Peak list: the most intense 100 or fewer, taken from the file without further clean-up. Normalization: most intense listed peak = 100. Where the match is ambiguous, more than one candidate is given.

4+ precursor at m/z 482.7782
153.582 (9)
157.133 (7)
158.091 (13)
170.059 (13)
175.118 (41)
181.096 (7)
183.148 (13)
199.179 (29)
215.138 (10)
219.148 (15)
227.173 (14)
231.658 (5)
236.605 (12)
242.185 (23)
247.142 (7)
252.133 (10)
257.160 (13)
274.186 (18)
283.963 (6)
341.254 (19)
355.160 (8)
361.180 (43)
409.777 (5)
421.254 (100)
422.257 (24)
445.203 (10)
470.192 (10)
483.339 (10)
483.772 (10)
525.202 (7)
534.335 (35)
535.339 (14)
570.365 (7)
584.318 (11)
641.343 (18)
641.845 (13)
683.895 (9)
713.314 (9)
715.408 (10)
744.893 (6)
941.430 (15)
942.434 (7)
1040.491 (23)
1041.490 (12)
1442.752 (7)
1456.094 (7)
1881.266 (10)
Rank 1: LKVVESRPEENLLFVR (high, 99%)
PTMs: none
Mass error: -2.8 ppm
Matched intensity: 57%
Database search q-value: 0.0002
Taxon: Nitrospira moscoviensis
Order not shown by the fragments: L1-K2, E5-E10
Peak annotations: 175.118 y1, 274.186 y2, 421.254 y3, 534.335 y4, 744.893 y12 2+, 242.185 b2, 341.254 b3, 584.318 b10 2+, 641.343 b11 2+, 158.091 y1-NH3, 257.160 y2-NH3, 199.179 LL-CO internal, 219.148 FV-CO internal, 227.173 LL internal, 247.142 FV internal, 422.257 y3 isotope, 535.339 y4 isotope, 641.845 b11 2+ isotope

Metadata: The sample was obtained from Nitrospira moscoviensis. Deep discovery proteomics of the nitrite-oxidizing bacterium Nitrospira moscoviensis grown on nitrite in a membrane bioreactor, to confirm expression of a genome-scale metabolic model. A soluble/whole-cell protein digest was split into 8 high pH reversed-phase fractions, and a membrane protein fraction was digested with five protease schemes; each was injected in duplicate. Experimental condition: run type: fraction series; strain: M-1; genome: NZ_CP011801.1; material: cells; medium: NOB mineral salts medium with nitrite; setting: membrane bioreactor, steady state; extract: soluble protein fraction, high pH reversed-phase fractionated; fraction: high pH fraction 5. Cleaved with trypsin. The instrument in this experiment was Q Exactive.